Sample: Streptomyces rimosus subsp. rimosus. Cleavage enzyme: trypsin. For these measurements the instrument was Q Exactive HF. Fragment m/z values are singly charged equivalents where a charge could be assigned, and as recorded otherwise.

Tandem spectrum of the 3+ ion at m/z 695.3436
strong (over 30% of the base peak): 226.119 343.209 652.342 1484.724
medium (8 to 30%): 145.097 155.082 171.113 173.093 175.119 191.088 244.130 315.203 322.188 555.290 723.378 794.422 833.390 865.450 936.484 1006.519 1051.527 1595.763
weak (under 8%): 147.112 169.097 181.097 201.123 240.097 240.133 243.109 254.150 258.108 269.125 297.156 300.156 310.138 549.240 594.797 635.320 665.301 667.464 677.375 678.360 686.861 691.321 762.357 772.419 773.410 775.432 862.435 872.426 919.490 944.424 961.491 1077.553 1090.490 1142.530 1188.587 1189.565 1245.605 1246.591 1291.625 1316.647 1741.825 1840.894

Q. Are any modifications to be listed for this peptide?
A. Nope.

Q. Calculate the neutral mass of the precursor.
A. The calculation (m/z − 1.00728) × 3 returns 2083.009 Da.

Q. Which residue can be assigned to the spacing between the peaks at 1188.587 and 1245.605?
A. They sit 57.018 apart, and that matches glycine (G) (residue mass 57.021).

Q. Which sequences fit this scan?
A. ATAVEQPAAGHDAAAAPPDPAR
How sure: 0.99

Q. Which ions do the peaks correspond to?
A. 145.097 (a2+) | 155.082 (b2-H2O+) | 169.097 (internal-PA) | 171.113 (internal-AV) | 173.093 (b2+) | 175.119 (y1+) | 226.119 (b3-H2O+) | 240.097 (internal-EQ-H2O) | 240.133 (internal-PAA) | 244.130 (b3+) | 258.108 (internal-EQ) | 297.156 (internal-QPA) | 300.156 (internal-AVE) | 310.138 (internal-PPD) | 343.209 (y3+) | 549.240 (internal-PAAGHD) | 555.290 (y5+) | 594.797 (y12++) | 635.320 (y6-NH3+) | 652.342 (y6+) | 723.378 (y7+) | 794.422 (y8+) | 865.450 (y9+) | 936.484 (y10+) | 1051.527 (y11+) | 1188.587 (y12+) | 1245.605 (y13+) | 1316.647 (y14+) | 1484.724 (y16+) | 1595.763 (y17-NH3+) | 1741.825 (b19+) | 1840.894 (y19+)

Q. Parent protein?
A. Transcriptional regulator BetI (SRIMR7_37920, A0ABY3ZCM4), residues 12 to 33.

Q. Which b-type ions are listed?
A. b2, b3 and b19.

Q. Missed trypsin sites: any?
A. None were missed.